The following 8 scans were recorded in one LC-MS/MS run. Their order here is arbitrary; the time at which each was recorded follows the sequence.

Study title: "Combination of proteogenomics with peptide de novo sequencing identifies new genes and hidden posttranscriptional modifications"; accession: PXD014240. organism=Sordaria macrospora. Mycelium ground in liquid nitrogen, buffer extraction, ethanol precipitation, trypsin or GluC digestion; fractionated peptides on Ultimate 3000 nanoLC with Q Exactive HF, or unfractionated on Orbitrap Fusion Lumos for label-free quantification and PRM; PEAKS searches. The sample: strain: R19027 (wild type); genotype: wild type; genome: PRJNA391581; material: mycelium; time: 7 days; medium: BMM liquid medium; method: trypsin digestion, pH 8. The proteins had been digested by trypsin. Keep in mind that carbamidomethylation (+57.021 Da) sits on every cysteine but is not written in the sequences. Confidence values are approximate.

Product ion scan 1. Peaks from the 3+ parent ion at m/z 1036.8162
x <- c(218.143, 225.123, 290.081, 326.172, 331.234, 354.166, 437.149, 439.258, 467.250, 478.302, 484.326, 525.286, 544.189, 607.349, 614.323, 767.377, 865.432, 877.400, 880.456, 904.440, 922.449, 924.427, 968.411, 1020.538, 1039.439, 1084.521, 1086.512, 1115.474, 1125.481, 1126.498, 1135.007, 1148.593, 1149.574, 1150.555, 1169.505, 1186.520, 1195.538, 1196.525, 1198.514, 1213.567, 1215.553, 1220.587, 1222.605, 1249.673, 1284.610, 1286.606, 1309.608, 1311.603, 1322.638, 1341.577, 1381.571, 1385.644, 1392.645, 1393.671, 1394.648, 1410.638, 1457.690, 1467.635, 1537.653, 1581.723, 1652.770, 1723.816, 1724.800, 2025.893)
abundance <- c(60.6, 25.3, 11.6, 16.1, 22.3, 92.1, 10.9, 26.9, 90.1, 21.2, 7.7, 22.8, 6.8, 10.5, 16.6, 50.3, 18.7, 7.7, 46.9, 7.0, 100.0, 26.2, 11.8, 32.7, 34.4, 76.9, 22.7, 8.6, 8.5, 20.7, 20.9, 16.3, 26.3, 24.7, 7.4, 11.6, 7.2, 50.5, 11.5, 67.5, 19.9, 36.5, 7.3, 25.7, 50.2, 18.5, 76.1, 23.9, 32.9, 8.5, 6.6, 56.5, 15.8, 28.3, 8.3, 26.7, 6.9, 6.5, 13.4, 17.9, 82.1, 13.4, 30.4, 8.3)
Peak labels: 331.234 is y3 +IAK; 478.302 is y4 +F; 607.349 is y5 +E; 767.377 is y6 +C; 880.456 is y7 +L; 1084.521 is y9 +GM(+15.99); 1213.567 is y10 +E; 1284.610 is y11 +A; 1385.644 is y12 +T; 225.123 is b2 +(-17.03)-QL; 354.166 is b3 +E; 467.250 is b4 +L; 614.323 is b5 +F; 1125.481 is b10; 1196.525 is b11 +A; 1309.608 is b12 +L; 1410.638 is b13 +T; 1581.723 is b15 +GN; 1652.770 is b16 +A; 1723.816 is b17 +A; 1195.538 is y10-H2O; 1392.645 is b13-H2O; 326.172 is a3; 439.258 is a4; 290.081 is internal-CE; 437.149 is internal-CEF
Peptide call: (-17.03)-QLELFDGDSHALTGNAATAEGM(+15.99)LCEFIAK (99%)
Looks chimeric with: GVPLDQFFEDTGCAIILPSDEDDDM(+15.99)VTIIGPQDHVNR, 4+, precursor 1036.99. Ions: 525.286 is y4; 865.432 is y7; 922.449 is y8; 1249.673 is y11
RT: 99.2 min

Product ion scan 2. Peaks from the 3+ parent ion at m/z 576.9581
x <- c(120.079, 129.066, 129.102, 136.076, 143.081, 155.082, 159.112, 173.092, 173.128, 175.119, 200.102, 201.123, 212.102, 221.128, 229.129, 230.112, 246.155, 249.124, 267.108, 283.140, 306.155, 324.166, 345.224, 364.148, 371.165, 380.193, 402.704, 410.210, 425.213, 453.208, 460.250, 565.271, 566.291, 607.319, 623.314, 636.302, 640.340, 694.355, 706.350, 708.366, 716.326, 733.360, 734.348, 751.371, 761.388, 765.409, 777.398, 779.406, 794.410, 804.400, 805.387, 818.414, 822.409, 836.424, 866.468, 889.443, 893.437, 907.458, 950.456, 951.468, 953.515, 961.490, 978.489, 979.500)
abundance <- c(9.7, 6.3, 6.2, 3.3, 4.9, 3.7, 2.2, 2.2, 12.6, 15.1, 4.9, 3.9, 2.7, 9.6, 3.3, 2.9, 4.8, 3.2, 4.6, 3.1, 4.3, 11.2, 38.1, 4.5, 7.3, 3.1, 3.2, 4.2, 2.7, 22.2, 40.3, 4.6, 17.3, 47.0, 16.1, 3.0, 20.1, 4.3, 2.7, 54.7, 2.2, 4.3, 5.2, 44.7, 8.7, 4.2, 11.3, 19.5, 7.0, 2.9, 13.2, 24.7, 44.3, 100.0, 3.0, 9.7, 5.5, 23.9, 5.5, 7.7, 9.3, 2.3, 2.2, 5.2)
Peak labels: 175.119 is y1 +R; 246.155 is y2 +A; 345.224 is y3 +V; 460.250 is y4 +D; 607.319 is y5 +F; 708.366 is y6 +T; 779.406 is y7 +A; 836.424 is y8 +G; 907.458 is y9 +A; 978.489 is y10 +A; 324.166 is b3 +SVH; 453.208 is b4 +E; 566.291 is b5 +L; 623.314 is b6 +G; 751.371 is b7 +Q; 822.409 is b8 +A; 893.437 is b9 +A; 229.129 is y2-NH3; 761.388 is y7-H2O; 818.414 is y8-H2O; 889.443 is y9-H2O; 694.355 is y14-H2O++; 306.155 is b3-H2O; 733.360 is b7-H2O; 734.348 is b7-NH3; 804.400 is b8-H2O; 805.387 is b8-NH3; 402.704 is b8-H2O++; 159.112 is a2; 425.213 is a4; 794.410 is a8; 129.066 is internal-AG; 143.081 is internal-AA; 155.082 is internal-AT-H2O; 173.092 is internal-AT; 200.102 is internal-QA; 212.102 is internal-GAT-H2O; 221.128 is internal-TF-CO; 230.112 is internal-GAT; 249.124 is internal-TF; 267.108 is internal-HE; 364.148 is internal-TFD; 380.193 is internal-HEL; 120.079 is immonium F
Peptide call: SVHELGQAAGATFDVAR (99%)
RT: 38.6 min

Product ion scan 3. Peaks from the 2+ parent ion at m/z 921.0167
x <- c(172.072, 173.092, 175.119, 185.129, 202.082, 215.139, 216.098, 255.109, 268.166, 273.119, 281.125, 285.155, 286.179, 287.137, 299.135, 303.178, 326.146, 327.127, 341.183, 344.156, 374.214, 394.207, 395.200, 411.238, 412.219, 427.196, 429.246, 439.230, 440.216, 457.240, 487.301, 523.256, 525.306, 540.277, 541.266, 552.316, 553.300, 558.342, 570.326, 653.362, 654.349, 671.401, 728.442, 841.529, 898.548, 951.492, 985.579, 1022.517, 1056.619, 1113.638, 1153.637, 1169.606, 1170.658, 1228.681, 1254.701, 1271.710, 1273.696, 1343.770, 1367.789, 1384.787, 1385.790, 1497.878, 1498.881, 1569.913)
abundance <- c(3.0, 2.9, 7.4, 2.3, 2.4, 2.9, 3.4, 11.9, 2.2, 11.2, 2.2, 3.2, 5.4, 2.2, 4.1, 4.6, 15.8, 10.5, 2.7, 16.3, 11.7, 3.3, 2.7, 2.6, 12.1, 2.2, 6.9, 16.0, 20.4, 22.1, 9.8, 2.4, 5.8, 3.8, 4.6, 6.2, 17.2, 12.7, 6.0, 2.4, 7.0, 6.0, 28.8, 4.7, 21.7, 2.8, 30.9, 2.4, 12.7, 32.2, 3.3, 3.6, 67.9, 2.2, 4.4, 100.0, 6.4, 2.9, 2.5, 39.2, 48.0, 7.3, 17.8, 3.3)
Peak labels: 175.119 is y1 +R; 303.178 is y2 +Q; 374.214 is y3 +A; 487.301 is y4 +L; 558.342 is y5 +A; 728.442 is y7 +GL; 841.529 is y8 +I; 898.548 is y9 +G; 985.579 is y10 +S; 1056.619 is y11 +A; 1113.638 is y12 +G; 1170.658 is y13 +G; 1271.710 is y14 +T; 1384.787 is y15 +I; 1497.878 is y16 +L; 172.072 is b2 +GN; 273.119 is b3 +T; 344.156 is b4 +A; 457.240 is b5 +L; 570.326 is b6 +I; 1153.637 is y13-NH3; 255.109 is b3-H2O; 326.146 is b4-H2O; 327.127 is b4-NH3; 439.230 is b5-H2O; 440.216 is b5-NH3; 552.316 is b6-H2O; 553.300 is b6-NH3; 653.362 is b7-H2O; 654.349 is b7-NH3; 429.246 is a5; 173.092 is internal-TA; 185.129 is internal-AL; 215.139 is internal-IT; 216.098 is internal-NT; 268.166 is internal-TAL-H2O; 286.179 is internal-TAL; 287.137 is internal-NTA; 1385.790 is y15 isotope
Peptide call: GNTALITGGASGIGLALAQR (98%)
RT: 69.0 min

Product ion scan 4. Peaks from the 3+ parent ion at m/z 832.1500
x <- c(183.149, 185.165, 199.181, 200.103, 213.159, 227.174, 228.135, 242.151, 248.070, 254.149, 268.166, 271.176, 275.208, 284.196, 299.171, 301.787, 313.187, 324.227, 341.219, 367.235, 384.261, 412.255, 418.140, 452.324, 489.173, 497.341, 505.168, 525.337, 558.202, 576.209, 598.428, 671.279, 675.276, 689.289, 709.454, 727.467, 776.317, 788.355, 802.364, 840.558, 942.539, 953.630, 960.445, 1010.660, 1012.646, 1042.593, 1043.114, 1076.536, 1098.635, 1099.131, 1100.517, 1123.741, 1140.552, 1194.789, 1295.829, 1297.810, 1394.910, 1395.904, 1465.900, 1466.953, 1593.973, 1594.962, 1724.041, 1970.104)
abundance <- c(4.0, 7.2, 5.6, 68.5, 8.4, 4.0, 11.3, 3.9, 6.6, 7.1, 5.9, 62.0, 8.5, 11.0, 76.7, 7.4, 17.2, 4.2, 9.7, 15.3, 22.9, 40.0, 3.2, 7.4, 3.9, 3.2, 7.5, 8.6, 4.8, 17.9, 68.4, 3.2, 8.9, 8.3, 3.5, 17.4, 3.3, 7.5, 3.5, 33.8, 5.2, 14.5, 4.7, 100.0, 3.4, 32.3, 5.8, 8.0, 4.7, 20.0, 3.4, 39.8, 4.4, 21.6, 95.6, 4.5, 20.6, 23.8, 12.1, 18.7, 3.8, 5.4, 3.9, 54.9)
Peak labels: 275.208 is y2 +KK; 598.428 is y5 +PLL; 727.467 is y6 +E; 840.558 is y7 +L; 953.630 is y8 +I; 1010.660 is y9 +G; 1123.741 is y10 +L; 1194.789 is y11 +A; 1295.829 is y12 +T; 1394.910 is y13 +V; 1593.973 is y15 +QA; 1970.104 is y18 +SCE; 1098.635 is y20++ +IL; 200.103 is b3 +AGA; 299.171 is b4 +V; 412.255 is b5 +I; 525.337 is b6 +L; 709.454 is y6-H2O; 271.176 is a4; 384.261 is a5; 497.341 is a6; 185.165 is internal-VI-CO; 199.181 is internal-IL-CO; 213.159 is internal-VI; 227.174 is internal-IL; 228.135 is internal-GAV; 242.151 is internal-ALG; 248.070 is internal-SC; 284.196 is internal-AVI; 324.227 is internal-PLL; 341.219 is internal-GAVI; 418.140 is internal-CEQ; 452.324 is internal-PLLK; 489.173 is internal-CEQA; 505.168 is internal-SCEQ; 1395.904 is y13 isotope; 1594.962 is y15 isotope
Peptide call: AGAVILSCEQAVTALGILEPLLKK (99%)
RT: 99.2 min

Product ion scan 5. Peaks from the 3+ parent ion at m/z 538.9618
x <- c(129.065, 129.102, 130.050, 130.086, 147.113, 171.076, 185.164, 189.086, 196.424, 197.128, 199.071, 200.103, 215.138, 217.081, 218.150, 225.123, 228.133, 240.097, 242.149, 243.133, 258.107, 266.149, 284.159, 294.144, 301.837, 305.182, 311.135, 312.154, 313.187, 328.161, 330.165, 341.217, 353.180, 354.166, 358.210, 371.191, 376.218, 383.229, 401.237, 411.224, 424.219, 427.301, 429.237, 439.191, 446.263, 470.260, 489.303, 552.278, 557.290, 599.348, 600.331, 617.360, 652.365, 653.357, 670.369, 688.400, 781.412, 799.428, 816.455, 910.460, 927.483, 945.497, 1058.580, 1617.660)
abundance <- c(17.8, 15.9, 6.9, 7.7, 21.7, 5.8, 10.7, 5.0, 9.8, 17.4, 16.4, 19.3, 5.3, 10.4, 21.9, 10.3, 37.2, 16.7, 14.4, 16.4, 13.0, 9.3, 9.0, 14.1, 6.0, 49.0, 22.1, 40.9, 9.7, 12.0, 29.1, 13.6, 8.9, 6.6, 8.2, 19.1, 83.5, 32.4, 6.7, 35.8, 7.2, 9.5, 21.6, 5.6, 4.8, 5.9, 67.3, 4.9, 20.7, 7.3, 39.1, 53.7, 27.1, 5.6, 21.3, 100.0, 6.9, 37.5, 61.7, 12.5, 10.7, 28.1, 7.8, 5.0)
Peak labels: 147.113 is y1 +K; 218.150 is y2 +A; 305.182 is y3 +S; 376.218 is y4 +A; 489.303 is y5 +I; 617.360 is y6 +Q; 688.400 is y7 +A; 816.455 is y8 +Q; 945.497 is y9 +E; 1058.580 is y10 +L; 217.081 is b2 +ES; 330.165 is b3 +I; 429.237 is b4 +V; 557.290 is b5 +Q; 670.369 is b6 +L; 799.428 is b7 +E; 927.483 is b8 +Q; 129.102 is y1-H2O; 130.086 is y1-NH3; 358.210 is y4-H2O; 599.348 is y6-H2O; 600.331 is y6-NH3; 199.071 is b2-H2O; 312.154 is b3-H2O; 411.224 is b4-H2O; 652.365 is b6-H2O; 653.357 is b6-NH3; 781.412 is b7-H2O; 910.460 is b8-NH3; 189.086 is a2; 401.237 is a4; 200.103 is internal-QA; 215.138 is internal-LE-CO; 225.123 is internal-LE-H2O; 228.133 is internal-VQ; 240.097 is internal-EQ-H2O; 242.149 is internal-QL; 243.133 is internal-LE; 258.107 is internal-EQ; 313.187 is internal-AQI; 328.161 is internal-QAQ; 341.217 is internal-IVQ; 353.180 is internal-QLE-H2O; 371.191 is internal-QLE; 470.260 is internal-VQLE
Peptide call: ESIVQLEQAQIASAK (99%)
RT: 53.4 min

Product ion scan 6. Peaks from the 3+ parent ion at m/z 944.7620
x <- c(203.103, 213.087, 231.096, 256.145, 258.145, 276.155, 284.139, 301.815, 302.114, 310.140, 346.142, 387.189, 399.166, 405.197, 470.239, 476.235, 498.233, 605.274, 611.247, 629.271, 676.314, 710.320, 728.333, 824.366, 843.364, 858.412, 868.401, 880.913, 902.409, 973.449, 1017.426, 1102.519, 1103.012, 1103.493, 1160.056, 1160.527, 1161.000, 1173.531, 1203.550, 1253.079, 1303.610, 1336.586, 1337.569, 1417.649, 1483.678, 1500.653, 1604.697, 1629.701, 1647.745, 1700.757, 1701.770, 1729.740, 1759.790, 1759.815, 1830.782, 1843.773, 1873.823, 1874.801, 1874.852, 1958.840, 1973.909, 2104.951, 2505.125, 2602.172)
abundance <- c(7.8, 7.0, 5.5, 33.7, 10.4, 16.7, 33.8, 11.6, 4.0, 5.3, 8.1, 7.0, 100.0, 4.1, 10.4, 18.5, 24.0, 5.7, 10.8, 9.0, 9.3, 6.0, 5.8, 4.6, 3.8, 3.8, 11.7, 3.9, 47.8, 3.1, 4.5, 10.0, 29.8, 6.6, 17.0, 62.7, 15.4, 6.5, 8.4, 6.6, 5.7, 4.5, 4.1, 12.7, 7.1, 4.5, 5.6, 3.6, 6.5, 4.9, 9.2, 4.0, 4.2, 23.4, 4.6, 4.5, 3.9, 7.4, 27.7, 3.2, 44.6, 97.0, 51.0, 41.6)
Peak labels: 276.155 is y2 +EK; 405.197 is y3 +E; 203.103 is y3++; 476.235 is y4 +A; 605.274 is y5 +E; 676.314 is y6 +A; 902.409 is y8 +PE; 1017.426 is y9 +D; 1173.531 is y10 +R; 1336.586 is y11 +Y; 1483.678 is y12 +F; 1759.815 is y14 +LY; 1874.852 is y15 +D; 1973.909 is y16 +V; 2104.951 is y17 +M; 1102.519 is y18++ +V; 2505.125 is y20 +WD; 1253.079 is y20++; 2602.172 is y21 +P; 231.096 is b2 +ET; 728.333 is b6; 258.145 is y2-H2O; 387.189 is y3-H2O; 1629.701 is y13-NH3; 213.087 is b2-H2O; 310.140 is b3-H2O; 611.247 is b5-H2O; 710.320 is b6-H2O; 256.145 is internal-PW-CO; 284.139 is internal-PW; 302.114 is internal-WD; 346.142 is internal-DVM; 399.166 is internal-PWD; 498.233 is internal-PWDV; 629.271 is internal-PWDVM
Peptide call: ETPWDVMVDLYFYRDPEAEAEEK (99%)
RT: 100.5 min

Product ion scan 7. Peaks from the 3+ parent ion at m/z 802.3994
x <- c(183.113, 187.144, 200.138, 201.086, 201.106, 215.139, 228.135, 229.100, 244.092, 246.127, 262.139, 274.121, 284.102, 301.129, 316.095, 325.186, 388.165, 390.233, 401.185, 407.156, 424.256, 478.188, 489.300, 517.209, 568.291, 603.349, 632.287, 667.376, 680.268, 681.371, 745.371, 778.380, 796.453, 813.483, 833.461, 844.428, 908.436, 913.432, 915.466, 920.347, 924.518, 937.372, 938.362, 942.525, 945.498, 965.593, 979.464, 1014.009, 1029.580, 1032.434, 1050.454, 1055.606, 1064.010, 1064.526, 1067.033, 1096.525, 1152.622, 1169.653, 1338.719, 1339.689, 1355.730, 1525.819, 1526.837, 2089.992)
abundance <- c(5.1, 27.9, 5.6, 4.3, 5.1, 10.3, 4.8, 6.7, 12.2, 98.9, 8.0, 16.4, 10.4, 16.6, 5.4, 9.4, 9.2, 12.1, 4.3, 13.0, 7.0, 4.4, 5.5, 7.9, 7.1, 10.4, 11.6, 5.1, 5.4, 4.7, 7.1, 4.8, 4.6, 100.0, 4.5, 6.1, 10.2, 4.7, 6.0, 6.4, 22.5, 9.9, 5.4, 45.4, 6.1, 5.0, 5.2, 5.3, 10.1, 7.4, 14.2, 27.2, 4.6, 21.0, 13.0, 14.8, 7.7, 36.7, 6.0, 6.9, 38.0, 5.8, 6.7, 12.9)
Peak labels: 262.139 is y2 +DK; 390.233 is y3 +K; 489.300 is y4 +V; 603.349 is y5 +N; 813.483 is y7 +PL; 942.525 is y8 +E; 1055.606 is y9 +I; 1169.653 is y10 +N; 1355.730 is y11 +W; 274.121 is b2 +CI; 388.165 is b3 +N; 517.209 is b4 +E; 680.268 is b5 +Y; 937.372 is b8 +AEG; 1050.454 is b9 +I; 796.453 is y7-NH3; 924.518 is y8-H2O; 1152.622 is y10-NH3; 920.347 is b8-NH3; 1064.010 is b18-NH3++; 246.127 is a2; 200.138 is internal-IN-CO; 201.086 is internal-AE; 228.135 is internal-IN; 244.092 is internal-NE; 301.129 is internal-WN; 325.186 is internal-PLN; 407.156 is internal-NEY; 424.256 is internal-PLNV; 667.376 is internal-PLNVKD
Peptide call: CINEYAEGIWNIEPLNVKDK (99%)
Looks chimeric with: TLTGTVGRPEDVAEAYLYFM(+15.99)R, 3+, precursor 802.40. Ions: 215.139 is b2; 632.287 is y4; 745.371 is y5; 908.436 is y6; 979.464 is y7; 2089.992 is y18
RT: 71.5 min

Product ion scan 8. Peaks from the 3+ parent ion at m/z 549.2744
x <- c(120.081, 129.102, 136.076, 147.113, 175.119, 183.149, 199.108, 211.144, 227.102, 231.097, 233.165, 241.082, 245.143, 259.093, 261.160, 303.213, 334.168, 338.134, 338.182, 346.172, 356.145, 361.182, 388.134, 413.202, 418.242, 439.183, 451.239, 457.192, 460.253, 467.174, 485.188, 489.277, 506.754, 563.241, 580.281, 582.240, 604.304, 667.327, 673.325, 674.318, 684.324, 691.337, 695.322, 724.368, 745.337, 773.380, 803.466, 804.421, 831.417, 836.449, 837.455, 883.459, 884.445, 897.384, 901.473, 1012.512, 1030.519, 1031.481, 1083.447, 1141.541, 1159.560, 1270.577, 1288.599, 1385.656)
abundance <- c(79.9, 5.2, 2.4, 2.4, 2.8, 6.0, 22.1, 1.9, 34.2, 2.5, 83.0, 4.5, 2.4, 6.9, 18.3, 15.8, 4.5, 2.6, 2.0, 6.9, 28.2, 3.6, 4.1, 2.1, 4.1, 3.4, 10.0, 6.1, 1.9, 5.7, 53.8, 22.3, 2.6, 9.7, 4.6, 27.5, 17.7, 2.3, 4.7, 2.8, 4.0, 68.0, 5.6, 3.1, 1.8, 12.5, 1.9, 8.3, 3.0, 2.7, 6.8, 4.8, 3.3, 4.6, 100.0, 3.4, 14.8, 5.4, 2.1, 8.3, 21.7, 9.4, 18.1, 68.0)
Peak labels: 147.113 is y1 +K; 303.213 is y2 +R; 418.242 is y3 +D; 489.277 is y4 +A; 245.143 is y4++; 604.304 is y5 +D; 691.337 is y6 +S; 346.172 is y6++; 804.421 is y7 +I; 901.473 is y8 +P; 451.239 is y8++; 1030.519 is y9 +E; 1159.560 is y10 +E; 580.281 is y10++; 1288.599 is y11 +E; 1385.656 is y12 +P; 261.160 is b2 +FL; 745.337 is b6; 129.102 is y1-H2O; 673.325 is y6-H2O; 883.459 is y8-H2O; 884.445 is y8-NH3; 1012.512 is y9-H2O; 506.754 is y9-H2O++; 1141.541 is y10-H2O; 684.324 is y12-H2O++; 233.165 is a2; 183.149 is internal-LP-CO; 199.108 is internal-PE-CO; 211.144 is internal-LP; 227.102 is internal-PE; 231.097 is internal-EE-CO; 241.082 is internal-EE-H2O; 259.093 is internal-EE; 338.134 is internal-PEE-H2O; 356.145 is internal-PEE; 388.134 is internal-EEE; 413.202 is internal-PISD; 485.188 is internal-PEEE; 582.240 is internal-PEEEP; 695.322 is internal-PEEEPI; 120.081 is immonium F
Peptide call: FLPEEEPISDADRK (99%)
RT: 33.9 min